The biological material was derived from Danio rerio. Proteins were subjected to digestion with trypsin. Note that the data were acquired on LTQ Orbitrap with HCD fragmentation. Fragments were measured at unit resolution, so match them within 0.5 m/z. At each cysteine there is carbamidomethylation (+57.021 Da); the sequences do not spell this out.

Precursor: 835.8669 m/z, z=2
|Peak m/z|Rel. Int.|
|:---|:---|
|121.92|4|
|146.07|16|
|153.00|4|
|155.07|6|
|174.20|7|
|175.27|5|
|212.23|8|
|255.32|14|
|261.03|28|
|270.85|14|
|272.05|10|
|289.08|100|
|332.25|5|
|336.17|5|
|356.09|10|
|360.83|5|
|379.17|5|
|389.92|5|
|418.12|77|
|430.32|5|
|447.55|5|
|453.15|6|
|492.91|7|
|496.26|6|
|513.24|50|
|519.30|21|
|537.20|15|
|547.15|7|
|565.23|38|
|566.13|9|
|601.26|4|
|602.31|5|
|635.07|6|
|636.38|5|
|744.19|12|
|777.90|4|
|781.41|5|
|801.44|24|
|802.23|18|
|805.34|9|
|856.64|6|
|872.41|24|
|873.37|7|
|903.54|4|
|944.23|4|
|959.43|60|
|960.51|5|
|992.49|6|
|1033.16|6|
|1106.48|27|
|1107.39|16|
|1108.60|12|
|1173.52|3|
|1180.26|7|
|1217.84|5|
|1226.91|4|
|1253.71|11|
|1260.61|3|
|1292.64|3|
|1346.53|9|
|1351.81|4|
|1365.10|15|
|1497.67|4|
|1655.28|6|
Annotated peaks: 513.24 y5 | 744.19 y7 +CA | 801.44 y8 +G | 872.41 y9 +A | 959.43 y10 +S | 1106.48 y11 +F | 1253.71 y12 +F | 1497.67 y14 +DE | 174.20 b1 +[Delta:H(2)C(2)]-F | 289.08 b2 +D | 418.12 b3 +E | 565.23 b4 +F | 496.26 y5-NH3 | 547.15 b4-H2O | 781.41 b6-H2O | 146.07 a1 | 261.03 a2 | 537.20 a4 | 566.13 b4 iso1 | 873.37 y9 iso1 | 960.51 y10 iso1 | 1107.39 y11 iso1
Ranked matches:
- [Delta:H(2)C(2)]-FDEFFSAGCAPGSPR	probable
Precursor mass error: -0.1 ppm
Source protein: Serotransferrin (TF, Q29443)
Position in protein: 499-513